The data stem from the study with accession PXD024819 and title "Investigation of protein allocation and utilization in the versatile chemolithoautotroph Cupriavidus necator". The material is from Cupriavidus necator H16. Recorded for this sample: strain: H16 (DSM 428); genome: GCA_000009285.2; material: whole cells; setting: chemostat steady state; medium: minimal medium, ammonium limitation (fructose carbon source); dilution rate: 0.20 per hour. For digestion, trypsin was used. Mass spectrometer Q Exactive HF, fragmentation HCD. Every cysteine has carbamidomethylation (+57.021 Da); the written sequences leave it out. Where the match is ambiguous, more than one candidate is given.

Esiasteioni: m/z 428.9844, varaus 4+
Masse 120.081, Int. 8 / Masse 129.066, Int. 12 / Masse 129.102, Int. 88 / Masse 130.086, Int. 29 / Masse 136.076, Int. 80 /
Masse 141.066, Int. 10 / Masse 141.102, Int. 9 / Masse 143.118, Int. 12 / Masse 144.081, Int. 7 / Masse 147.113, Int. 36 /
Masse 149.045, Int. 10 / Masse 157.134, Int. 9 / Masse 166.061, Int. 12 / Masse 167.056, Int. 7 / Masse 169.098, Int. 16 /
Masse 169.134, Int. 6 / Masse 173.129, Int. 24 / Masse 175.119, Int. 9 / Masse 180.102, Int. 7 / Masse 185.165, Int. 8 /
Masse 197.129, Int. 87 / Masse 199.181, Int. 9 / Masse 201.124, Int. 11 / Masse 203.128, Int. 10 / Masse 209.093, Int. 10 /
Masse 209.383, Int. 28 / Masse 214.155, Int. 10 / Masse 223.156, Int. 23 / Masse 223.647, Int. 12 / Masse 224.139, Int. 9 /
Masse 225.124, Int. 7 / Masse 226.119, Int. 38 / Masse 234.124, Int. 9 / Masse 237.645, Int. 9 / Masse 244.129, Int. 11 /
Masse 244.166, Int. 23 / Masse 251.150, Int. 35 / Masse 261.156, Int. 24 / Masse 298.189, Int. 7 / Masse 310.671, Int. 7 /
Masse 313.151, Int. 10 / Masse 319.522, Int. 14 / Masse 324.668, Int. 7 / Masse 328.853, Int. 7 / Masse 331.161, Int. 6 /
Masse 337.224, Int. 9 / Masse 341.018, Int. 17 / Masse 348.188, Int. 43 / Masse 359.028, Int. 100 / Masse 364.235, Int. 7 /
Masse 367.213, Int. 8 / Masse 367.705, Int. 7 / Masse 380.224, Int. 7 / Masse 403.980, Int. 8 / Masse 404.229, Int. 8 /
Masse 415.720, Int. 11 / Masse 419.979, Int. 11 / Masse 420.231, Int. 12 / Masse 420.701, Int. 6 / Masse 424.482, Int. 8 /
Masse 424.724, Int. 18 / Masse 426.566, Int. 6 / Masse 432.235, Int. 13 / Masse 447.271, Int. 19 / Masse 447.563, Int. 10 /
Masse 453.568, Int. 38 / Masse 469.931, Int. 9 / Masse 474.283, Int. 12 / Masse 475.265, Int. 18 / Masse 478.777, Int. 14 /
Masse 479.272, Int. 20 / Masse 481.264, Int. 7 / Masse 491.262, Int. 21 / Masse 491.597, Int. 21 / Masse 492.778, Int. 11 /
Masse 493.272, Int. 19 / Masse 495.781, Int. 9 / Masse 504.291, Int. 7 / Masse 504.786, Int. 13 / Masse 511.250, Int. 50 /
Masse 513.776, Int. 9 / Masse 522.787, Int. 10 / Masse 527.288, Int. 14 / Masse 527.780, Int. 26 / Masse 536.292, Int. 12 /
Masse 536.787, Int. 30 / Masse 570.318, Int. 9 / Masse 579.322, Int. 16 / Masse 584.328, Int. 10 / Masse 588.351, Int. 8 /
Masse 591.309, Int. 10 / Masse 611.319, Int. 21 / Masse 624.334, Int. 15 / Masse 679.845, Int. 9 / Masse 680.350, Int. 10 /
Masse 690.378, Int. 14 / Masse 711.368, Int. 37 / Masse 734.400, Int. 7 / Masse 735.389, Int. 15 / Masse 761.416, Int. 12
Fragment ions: 147.113 (y1 +K), 261.156 (y2 +N), 348.188 (y3 +S), 511.250 (y4 +Y), 624.334 (y5 +L), 711.368 (y6 +S), 481.264 (y8²⁺ +IH), 611.319 (y10²⁺ +LM[+15.9949]), 679.845 (y11²⁺ +H), 453.568 (y11³⁺), 491.262 (y12³⁺ +L), 129.102 (y1-H2O), 130.086 (y1-NH3), 244.129 (y2-NH3), 331.161 (y3-NH3), 579.322 (y10-CH4SO²⁺), 224.139 (b2-H2O), 225.124 (b2-NH3), 337.224 (b3-H2O), 474.283 (b4-H2O), 475.265 (b4-NH3), 237.645 (b4-H2O²⁺), 588.351 (b5-NH3), 734.400 (b6-H2O), 735.389 (b6-NH3), 367.705 (b6-H2O²⁺), 492.778 (b8-H2O²⁺), 493.272 (b8-NH3²⁺), 536.292 (b9-H2O²⁺), 536.787 (b9-NH3²⁺), 214.155 (a2), 424.482 (precursor-H2O⁴⁺), 364.235 (int. LLH), 136.076 (Imm-Y), 491.597 (y12³⁺ isotope), 680.350 (y11²⁺ isotope)
Peptide matches:
#1 QLLHLM[+15.9949]IHSLYSNK [99%]
Chemical formula: C77H125N21O21S
Mass error: +0.3 ppm
Matched intensity: 44%
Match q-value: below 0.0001
Protein match: Chaperone protein HtpG (htpG, Q0K8D7)
Position in protein: 16-29
Organism: Cupriavidus necator
Residues whose order the peaks leave open: Q1-L2, L5-M6, I7-H8